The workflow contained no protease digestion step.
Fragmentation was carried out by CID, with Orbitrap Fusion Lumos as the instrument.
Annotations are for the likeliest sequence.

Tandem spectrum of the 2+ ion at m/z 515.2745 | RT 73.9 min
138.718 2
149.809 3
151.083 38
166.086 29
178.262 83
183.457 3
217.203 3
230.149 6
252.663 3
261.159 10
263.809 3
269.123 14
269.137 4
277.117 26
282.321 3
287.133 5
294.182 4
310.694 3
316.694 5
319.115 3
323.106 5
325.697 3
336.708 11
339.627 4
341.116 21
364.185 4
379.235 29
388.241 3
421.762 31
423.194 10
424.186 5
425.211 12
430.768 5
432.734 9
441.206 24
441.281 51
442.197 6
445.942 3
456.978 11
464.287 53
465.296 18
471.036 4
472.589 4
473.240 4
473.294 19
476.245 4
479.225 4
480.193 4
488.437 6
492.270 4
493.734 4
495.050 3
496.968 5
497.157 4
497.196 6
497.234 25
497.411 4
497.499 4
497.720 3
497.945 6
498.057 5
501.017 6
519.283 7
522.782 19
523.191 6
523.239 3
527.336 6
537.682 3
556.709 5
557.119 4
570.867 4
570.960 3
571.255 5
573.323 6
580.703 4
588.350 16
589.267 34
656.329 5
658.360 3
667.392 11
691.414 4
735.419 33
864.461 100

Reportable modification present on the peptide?
No, nothing to report.

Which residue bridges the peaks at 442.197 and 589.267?
The two peaks differ by 147.070; this matches phenylalanine (F), residue mass 147.068.

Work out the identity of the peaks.
y1 +F at 166.086, y3 +FE at 442.197, y4 +F at 589.267, b5 at 441.281, b6 +F at 588.350, b7 +F at 735.419, b8 +E at 864.461, b8(2+) at 432.734, y2-H2O at 277.117, y3-H2O at 424.186, y4-H2O at 571.255

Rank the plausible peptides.
KGAAIFFEF
Confidence: 0.99
Alternatives: -

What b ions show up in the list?
b5, b6, b7 and b8.

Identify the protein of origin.
Axin interactor, dorsalization-associated protein (AIDA, Q96BJ3), residues 235 to 243.

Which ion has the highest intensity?
That peak, m/z 864.461, is b8: the first 8 residues (KGAAIFFE), charge 1+.

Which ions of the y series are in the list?
y1, y3 and y4.